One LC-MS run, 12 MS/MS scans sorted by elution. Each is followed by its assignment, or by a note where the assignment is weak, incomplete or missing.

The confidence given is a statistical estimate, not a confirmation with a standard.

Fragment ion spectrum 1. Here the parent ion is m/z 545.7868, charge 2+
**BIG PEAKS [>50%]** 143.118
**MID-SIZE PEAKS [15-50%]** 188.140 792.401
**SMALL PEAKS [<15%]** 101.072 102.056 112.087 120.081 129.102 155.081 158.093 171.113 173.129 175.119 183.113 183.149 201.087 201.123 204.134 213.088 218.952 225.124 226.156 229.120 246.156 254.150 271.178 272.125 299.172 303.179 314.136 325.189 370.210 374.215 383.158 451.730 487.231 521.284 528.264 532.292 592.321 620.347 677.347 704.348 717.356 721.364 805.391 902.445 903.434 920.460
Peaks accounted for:
| m/z | ion |
|---|---|
| 175.119 | y1 |
| 246.156 | y2 |
| 374.215 | y3 |
| 521.284 | y4 |
| 592.321 | y5 |
| 721.364 | y6 |
| 792.401 | y7 |
| 920.460 | y8 |
| 171.113 | b1 |
| 299.172 | b2 |
| 370.210 | b3 |
| 717.356 | b6 |
| 158.093 | y1-NH3 |
| 902.445 | y8-H2O |
| 903.434 | y8-NH3 |
| 451.730 | y8-H2O(2+) |
| 143.118 | a1 |
| 271.178 | a2 |
| 201.087 | internal AE |
| 272.125 | internal AEA |
| 101.072 | imm(Q) |
| 102.056 | imm(E) |
| 112.087 | imm(R-NH3) |
| 120.081 | imm(F) |
Likeliest peptide: (+57.02)-LQAEAFQAR - high, 85%; or something else - very low, 15%
Molecular formula: C47H75N15O15
Theoretical neutral mass: 1089.5567 Da
Precursor mass error: +2.1 ppm
Bonds covered: 8 of 8

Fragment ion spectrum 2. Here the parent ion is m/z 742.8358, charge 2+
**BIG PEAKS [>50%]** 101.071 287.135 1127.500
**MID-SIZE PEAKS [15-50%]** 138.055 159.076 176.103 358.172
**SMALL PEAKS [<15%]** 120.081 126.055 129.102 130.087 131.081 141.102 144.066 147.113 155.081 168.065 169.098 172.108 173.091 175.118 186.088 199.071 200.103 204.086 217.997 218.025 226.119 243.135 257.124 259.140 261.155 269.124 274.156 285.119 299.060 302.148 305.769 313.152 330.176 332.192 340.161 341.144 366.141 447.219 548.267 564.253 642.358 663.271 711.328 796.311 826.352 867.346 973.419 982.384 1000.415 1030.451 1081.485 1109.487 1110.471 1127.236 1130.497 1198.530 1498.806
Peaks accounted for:
| m/z | ion |
|---|---|
| 147.113 | y1 |
| 261.155 | y2 |
| 332.192 | y3 |
| 447.219 | y4 |
| 548.267 | y5 |
| 711.328 | y6 |
| 826.352 | y7 |
| 973.419 | y8 |
| 1030.451 | y9 |
| 1127.500 | y10 |
| 564.253 | y10(2+) |
| 1198.530 | y11 |
| 159.076 | b2 |
| 287.135 | b3 |
| 358.172 | b4 |
| 129.102 | y1-H2O |
| 130.087 | y1-NH3 |
| 1109.487 | y10-H2O |
| 1110.471 | y10-NH3 |
| 269.124 | b3-H2O |
| 340.161 | b4-H2O |
| 341.144 | b4-NH3 |
| 131.081 | a2 |
| 259.140 | a3 |
| 330.176 | a4 |
| 141.102 | internal AP-CO |
| 155.081 | internal PG |
| 169.098 | internal AP |
| 172.108 | internal QA-CO |
| 186.088 | internal GQ |
| 200.103 | internal QA |
| 226.119 | internal APG |
| 257.124 | internal GQA |
| 302.148 | internal PGF |
| 101.071 | imm(Q) |
| 120.081 | imm(F) |
Likeliest peptide: TGQAPGFS(+27.99)YTDANK - high, 90%
Molecular formula: C64H93N17O24
Theoretical neutral mass: 1483.6579 Da
Precursor mass error: -0.6 ppm
Bonds covered: 12 of 13

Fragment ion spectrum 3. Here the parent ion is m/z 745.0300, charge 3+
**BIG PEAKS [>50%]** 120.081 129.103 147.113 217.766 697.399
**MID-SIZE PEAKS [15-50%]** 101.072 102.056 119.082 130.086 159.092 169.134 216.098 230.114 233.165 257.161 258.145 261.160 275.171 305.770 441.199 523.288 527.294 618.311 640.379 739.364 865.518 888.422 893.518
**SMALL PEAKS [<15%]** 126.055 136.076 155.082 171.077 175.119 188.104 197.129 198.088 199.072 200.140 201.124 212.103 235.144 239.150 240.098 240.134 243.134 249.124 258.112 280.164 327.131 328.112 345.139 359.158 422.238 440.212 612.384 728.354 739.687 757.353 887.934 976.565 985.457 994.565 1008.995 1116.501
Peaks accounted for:
| m/z | ion |
|---|---|
| 147.113 | y1 |
| 275.171 | y2 |
| 422.238 | y3 |
| 523.288 | y4 |
| 739.364 | y6 |
| 887.934 | y14(2+) |
| 1008.995 | y16(2+) |
| 216.098 | b2 |
| 345.139 | b3 |
| 129.103 | y1-H2O |
| 130.086 | y1-NH3 |
| 257.161 | y2-H2O |
| 258.145 | y2-NH3 |
| 198.088 | b2-H2O |
| 199.072 | b2-NH3 |
| 327.131 | b3-H2O |
| 328.112 | b3-NH3 |
| 440.212 | b4-H2O |
| 441.199 | b4-NH3 |
| 101.072 | a1 |
| 188.104 | a2 |
| 200.140 | internal AK |
| 201.124 | internal LS |
| 243.134 | internal EL |
| 249.124 | internal TF |
| 102.056 | imm(E) |
| 120.081 | imm(F) |
| 159.092 | imm(W) |
Likeliest peptide: QSELSAKMREWFSETFQK selected as M+1 - high, 90%
Molecular formula: C99H150N26O31S
Theoretical neutral mass: 2231.0681 Da
Bonds covered: 8 of 17

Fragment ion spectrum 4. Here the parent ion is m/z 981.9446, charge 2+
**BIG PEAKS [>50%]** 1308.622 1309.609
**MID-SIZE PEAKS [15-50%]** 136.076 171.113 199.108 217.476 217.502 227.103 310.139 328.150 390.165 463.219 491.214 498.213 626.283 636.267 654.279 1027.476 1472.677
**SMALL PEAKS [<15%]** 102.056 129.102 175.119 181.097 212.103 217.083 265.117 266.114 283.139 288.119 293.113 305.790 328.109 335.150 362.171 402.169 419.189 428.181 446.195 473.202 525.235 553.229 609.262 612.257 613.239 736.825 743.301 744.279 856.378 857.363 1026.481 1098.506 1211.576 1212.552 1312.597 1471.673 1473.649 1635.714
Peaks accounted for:
| m/z | ion |
|---|---|
| 175.119 | y1 |
| 335.150 | y2 |
| 498.213 | y3 |
| 613.239 | y4 |
| 744.279 | y5 |
| 857.363 | y6 |
| 1027.476 | y8 |
| 1098.506 | y9 |
| 1212.552 | y10 |
| 1309.609 | y11 |
| 1472.677 | y12 |
| 199.108 | b2 |
| 328.150 | b3 |
| 491.214 | b4 |
| 654.279 | b5 |
| 181.097 | b2-H2O |
| 310.139 | b3-H2O |
| 473.202 | b4-H2O |
| 636.267 | b5-H2O |
| 171.113 | a2 |
| 463.219 | a4 |
| 626.283 | a5 |
| 212.103 | internal PN |
| 227.103 | internal PE |
| 265.117 | internal EY-CO |
| 283.139 | internal PNA |
| 293.113 | internal EY |
| 390.165 | internal PEY |
| 553.229 | internal PEYY |
| 102.056 | imm(E) |
| 136.076 | imm(Y) |
Likeliest peptide: TPEYYPNAGLIMN(+0.98)YC(+57.02)R - very high, 99%
Molecular formula: C87H127N21O27S2
Theoretical neutral mass: 1961.8652 Da
Precursor mass error: +4.8 ppm
Bonds covered: 13 of 15

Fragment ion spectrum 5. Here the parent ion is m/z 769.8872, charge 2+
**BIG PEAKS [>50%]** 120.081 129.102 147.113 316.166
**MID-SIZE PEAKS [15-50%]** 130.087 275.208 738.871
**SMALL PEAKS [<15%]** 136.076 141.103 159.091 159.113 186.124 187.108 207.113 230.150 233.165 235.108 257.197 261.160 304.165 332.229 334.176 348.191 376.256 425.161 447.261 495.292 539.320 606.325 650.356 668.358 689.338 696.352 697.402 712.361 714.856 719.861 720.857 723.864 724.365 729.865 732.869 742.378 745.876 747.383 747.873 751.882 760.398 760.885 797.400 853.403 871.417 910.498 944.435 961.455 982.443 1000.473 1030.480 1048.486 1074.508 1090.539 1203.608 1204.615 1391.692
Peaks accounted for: no ion series assigned
Likeliest peptide: none found

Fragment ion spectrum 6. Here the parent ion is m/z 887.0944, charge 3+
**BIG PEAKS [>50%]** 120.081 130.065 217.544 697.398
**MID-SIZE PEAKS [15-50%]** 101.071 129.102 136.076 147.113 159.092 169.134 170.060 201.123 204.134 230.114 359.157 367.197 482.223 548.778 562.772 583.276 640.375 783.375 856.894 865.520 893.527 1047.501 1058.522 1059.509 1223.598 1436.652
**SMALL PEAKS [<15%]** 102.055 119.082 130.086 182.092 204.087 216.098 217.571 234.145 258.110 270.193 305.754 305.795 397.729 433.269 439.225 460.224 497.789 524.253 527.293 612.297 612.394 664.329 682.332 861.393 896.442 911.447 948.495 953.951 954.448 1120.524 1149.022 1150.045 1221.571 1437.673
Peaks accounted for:
| m/z | ion |
|---|---|
| 147.113 | y1 |
| 204.134 | y2 |
| 367.197 | y3 |
| 482.223 | y4 |
| 583.276 | y5 |
| 682.332 | y6 |
| 783.375 | y7 |
| 911.447 | y8 |
| 1058.522 | y9 |
| 1221.571 | y10 |
| 1436.652 | y12 |
| 439.225 | b4 |
| 562.772 | b10(2+) |
| 1223.598 | b11 |
| 612.297 | b11(2+) |
| 129.102 | y1-H2O |
| 130.086 | y1-NH3 |
| 664.329 | y6-H2O |
| 182.092 | b2-H2O |
| 101.071 | a1 |
| 102.055 | imm(E) |
| 120.081 | imm(F) |
| 136.076 | imm(Y) |
Likeliest peptide: QAKE(-18.01)PC(+57.02)VESLVSQYFQTVTDYGK - low, 45%; or QAKEPC(+57.02)VE(-18.01)SLVSQYFQTVTDYGK - very low, 25%; or QAKEPC(+57.02)VES(-18.01)LVSQYFQTVTDYGK - very low, 15%; or something else - very low, 15%

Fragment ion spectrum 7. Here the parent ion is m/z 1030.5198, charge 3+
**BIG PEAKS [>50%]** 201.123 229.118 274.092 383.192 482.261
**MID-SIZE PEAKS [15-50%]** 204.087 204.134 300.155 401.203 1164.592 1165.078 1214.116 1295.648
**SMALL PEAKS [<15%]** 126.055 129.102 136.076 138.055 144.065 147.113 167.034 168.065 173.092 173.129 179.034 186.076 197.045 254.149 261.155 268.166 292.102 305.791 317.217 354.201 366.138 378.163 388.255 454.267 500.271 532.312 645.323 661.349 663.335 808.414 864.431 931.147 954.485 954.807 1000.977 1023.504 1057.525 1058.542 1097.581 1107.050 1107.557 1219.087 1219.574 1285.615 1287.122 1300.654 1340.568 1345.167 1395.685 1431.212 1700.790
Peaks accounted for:
| m/z | ion |
|---|---|
| 147.113 | y1 |
| 204.134 | y2 |
| 317.217 | y3 |
| 388.255 | y4 |
| 532.312 | y6 |
| 661.349 | y7 |
| 808.414 | y8 |
| 1023.504 | y10 |
| 1700.790 | y16 |
| 1000.977 | y18(2+) |
| 1057.525 | y19(2+) |
| 1107.050 | y20(2+) |
| 1164.592 | y21(2+) |
| 1214.116 | y22(2+) |
| 1295.648 | y23(2+) |
| 1345.167 | y24(2+) |
| 1395.685 | y25(2+) |
| 1431.212 | y26(2+) |
| 954.485 | y26(3+) |
| 229.118 | b2 |
| 300.155 | b3 |
| 401.203 | b4 |
| 500.271 | b5 |
| 663.335 | b6 |
| 129.102 | y1-H2O |
| 1287.122 | y23-NH3(2+) |
| 383.192 | b4-H2O |
| 482.261 | b5-H2O |
| 645.323 | b6-H2O |
| 201.123 | a2 |
| 173.092 | internal AT |
| 378.163 | internal YVD |
| 136.076 | imm(Y) |
| 1107.557 | y20(2+)+i |
Likeliest peptide: DLATVYVDVLK(+57.02)DSGRDYVSQFEGSALGK - very low, 35%; or DLATVYVDVLKD(+57.02)SGRDYVSQFEGSALGK - very low, 20%; or DLATVYVDVLKDSGRD(+57.02)YVSQFEGSALGK - very low, 20%; or something else - very low, 25%

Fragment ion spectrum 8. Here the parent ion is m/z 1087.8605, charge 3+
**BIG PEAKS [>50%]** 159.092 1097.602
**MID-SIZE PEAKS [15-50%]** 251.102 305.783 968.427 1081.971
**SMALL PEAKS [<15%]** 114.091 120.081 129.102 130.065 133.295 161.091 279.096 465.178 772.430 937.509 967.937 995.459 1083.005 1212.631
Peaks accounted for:
| m/z | ion |
|---|---|
| 161.091 | y2 |
| 772.430 | y8 |
| 1097.602 | y11 |
| 1212.631 | y12 |
| 279.096 | b2 |
| 465.178 | b3 |
| 995.459 | b8 |
| 967.937 | b15(2+) |
| 1081.971 | b17(2+) |
| 251.102 | a2 |
| 120.081 | imm(F) |
| 159.092 | imm(W) |
Likeliest peptide: DYWSTVKDKFSEFWDLDPEVRPTSAVAA selected as M+2 - high, 90%
Molecular formula: C150H215N35O47
Theoretical neutral mass: 3258.5510 Da
Bonds covered: 8 of 27

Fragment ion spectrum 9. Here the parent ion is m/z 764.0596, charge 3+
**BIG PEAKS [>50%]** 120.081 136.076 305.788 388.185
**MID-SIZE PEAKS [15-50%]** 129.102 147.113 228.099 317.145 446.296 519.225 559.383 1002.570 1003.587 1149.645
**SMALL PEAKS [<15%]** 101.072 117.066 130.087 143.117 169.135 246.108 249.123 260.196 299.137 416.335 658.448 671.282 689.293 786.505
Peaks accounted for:
| m/z | ion |
|---|---|
| 147.113 | y1 |
| 260.196 | y2 |
| 446.296 | y4 |
| 559.383 | y5 |
| 658.448 | y6 |
| 786.505 | y7 |
| 1002.570 | y9 |
| 1149.645 | y10 |
| 246.108 | b2 |
| 317.145 | b3 |
| 388.185 | b4 |
| 519.225 | b5 |
| 129.102 | y1-H2O |
| 130.087 | y1-NH3 |
| 228.099 | b2-H2O |
| 299.137 | b3-H2O |
| 689.293 | b7-H2O |
| 117.066 | a1 |
| 249.123 | internal FT |
| 101.072 | imm(Q) |
| 120.081 | imm(F) |
| 136.076 | imm(Y) |
Likeliest peptide: (+57.02)-STAAMSTYTGIFTDQVLSVLK - moderate, 75%; or something else - very low, 25%

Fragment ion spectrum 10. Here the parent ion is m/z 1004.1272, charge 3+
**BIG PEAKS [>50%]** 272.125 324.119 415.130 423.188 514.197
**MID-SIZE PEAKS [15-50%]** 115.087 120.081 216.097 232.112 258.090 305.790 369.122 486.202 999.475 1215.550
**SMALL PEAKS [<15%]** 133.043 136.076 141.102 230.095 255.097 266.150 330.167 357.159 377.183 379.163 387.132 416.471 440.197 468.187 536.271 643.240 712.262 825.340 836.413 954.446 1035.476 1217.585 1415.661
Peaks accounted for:
| m/z | ion |
|---|---|
| 423.188 | y3 |
| 536.271 | y4 |
| 836.413 | y7 |
| 999.475 | y8 |
| 1215.550 | y10 |
| 1415.661 | y12 |
| 387.132 | b3 |
| 486.202 | b4 |
| 369.122 | b3-H2O |
| 468.187 | b4-H2O |
| 712.262 | b6-H2O |
| 825.340 | b7-H2O |
| 357.159 | internal PC(+57.02)V |
| 120.081 | imm(F) |
| 133.043 | imm(C(cam)) |
| 136.076 | imm(Y) |
Likeliest peptide: EPC(+57.02)VES(+27.99)LVSQYFQTVTDYGKDLM(+15.99)EK - very low, 25%; or (+27.99)-EPC(+57.02)VESLVSQYFQTVTDYGKDLM(+15.99)EK - very low, 15%; or something else - low, 60%

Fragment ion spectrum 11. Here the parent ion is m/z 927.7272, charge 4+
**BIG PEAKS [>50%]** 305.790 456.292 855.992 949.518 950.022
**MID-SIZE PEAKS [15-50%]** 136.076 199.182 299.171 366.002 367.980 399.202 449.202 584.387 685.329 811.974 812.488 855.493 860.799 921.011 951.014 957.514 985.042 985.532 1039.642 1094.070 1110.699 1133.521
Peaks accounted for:
| m/z | ion |
|---|---|
| 456.292 | y4 |
| 584.387 | y5 |
| 1110.699 | y11 |
| 811.974 | y17(2+) |
| 855.493 | y18(2+) |
| 921.011 | y19(2+) |
| 949.518 | y20(2+) |
| 985.042 | y21(2+) |
| 685.329 | b7 |
| 1133.521 | b11 |
| 449.202 | internal DLGY |
| 136.076 | imm(Y) |
| 855.992 | y18(2+)+i |
| 950.022 | y20(2+)+i |
Likeliest peptide: GRDGAIDLGYDLLM(+15.99)TMAGMSGGPMGLAISAALKPALR selected as M+1 - moderate, 65%; or GRDGAIDLGYDLLMTM(+15.99)AGMSGGPMGLAISAALKPALR selected as M+1 - very low, 20%

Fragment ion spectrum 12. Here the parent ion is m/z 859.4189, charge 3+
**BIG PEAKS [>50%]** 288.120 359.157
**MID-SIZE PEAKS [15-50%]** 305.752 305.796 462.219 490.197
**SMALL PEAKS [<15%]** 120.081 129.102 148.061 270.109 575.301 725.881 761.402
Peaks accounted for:
| m/z | ion |
|---|---|
| 148.061 | y1 |
| 462.219 | y4 |
| 575.301 | y5 |
| 761.402 | y7 |
| 288.120 | b3 |
| 359.157 | b4 |
| 490.197 | b5 |
| 270.109 | b3-H2O |
| 120.081 | imm(F) |
Likeliest peptide: (+27.99)-STAAMSTYTGIFTDQVLSVLKGEE - low, 40%; or something else - low, 60%

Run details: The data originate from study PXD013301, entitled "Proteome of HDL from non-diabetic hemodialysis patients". The sample material stems from Homo sapiens. Conditions of this sample: material: HDL from plasma; clinical group: healthy control (potential kidney donor). Enzymatic digestion was performed using trypsin. The instrument was Q Exactive.